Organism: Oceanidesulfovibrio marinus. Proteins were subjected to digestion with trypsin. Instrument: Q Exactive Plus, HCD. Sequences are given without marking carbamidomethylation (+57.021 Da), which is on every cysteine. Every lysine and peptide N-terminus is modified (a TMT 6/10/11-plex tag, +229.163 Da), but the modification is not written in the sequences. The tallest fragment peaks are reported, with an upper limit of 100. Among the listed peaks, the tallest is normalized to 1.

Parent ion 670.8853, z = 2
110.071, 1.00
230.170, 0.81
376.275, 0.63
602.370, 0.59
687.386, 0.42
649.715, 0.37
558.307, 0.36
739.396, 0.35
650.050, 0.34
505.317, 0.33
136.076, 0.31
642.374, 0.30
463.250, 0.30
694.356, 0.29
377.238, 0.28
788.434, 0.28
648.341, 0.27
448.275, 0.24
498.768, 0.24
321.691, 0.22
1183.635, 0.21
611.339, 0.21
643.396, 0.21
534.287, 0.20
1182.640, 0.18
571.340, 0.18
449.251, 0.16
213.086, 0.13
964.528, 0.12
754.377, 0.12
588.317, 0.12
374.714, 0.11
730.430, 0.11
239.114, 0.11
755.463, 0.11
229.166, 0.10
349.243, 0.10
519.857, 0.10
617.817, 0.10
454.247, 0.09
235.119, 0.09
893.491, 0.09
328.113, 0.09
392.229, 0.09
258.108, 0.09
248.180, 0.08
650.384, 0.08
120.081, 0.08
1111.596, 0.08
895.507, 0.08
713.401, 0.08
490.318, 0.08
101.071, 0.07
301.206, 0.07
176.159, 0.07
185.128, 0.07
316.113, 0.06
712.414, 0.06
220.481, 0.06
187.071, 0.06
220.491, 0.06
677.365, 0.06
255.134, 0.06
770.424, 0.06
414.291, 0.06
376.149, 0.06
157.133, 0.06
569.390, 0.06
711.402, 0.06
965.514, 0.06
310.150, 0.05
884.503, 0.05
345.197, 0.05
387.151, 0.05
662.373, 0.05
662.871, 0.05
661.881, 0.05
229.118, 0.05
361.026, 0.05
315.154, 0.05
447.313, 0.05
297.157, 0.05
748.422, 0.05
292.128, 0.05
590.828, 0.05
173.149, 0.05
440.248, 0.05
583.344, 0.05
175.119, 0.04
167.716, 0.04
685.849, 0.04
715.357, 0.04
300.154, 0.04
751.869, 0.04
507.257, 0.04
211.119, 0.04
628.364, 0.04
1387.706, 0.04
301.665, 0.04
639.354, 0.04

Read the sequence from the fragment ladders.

The neutral mass of the precursor (m/z 670.8853, 2+) is 1339.756 Da.

With water plus a proton (19.018) as the starting point, the y ladder from the C-terminus reads:
y1 376.275: +357.257 = K(+229.16)
y2 505.317: +129.042 = E
y3 602.370: +97.053 = P
y4 730.430: +128.060 = Q
y5 893.491: +163.061 = Y
y6 964.528: +71.037 = A
MH+ - last y ion: 376.24 = F with the terminal +229.16

b series from the N-terminal end, starting value H+ (1.007):
b1 377.238: +376.231 = F with the terminal +229.16
b2 448.275: +71.037 = A
b3 611.339: +163.064 = Y
b4 739.396: +128.057 = Q
From: last b ion; to: whole peptide (MH+ - H2O); difference: 583.36 = an unassigned stretch

Result: FAYQPEK, 1339.754 Da (calculated).

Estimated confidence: very high
Peak labels: cleaved tag at 230.17 | y1 at 376.28 | y3 at 602.37 | b4 at 739.40 | y2 at 505.32 | immonium Y at 136.08 | b1 at 377.24 | b2 at 448.28 | b3 at 611.34 | y6 at 964.53 | y4 at 730.43 | a1 at 349.24 | y5 at 893.49 | immonium F at 120.08 | y4-NH3 at 713.40 | immonium Q at 101.07 | y4-H2O at 712.41 | a4 at 711.40 | p-NH3²⁺ at 662.37 | p-NH3²⁺ iso1 at 662.87 | p-H2O²⁺ at 661.88 | a3 at 583.34
Likely interfering peptide: AISADTHAAIDPDYQELHEK [z=4] - b2 at 414.29 | y3 at 642.37 | b5 at 687.39 | y4 at 755.46 | b6 at 788.43 | y5 at 884.50 | y9 at 1387.71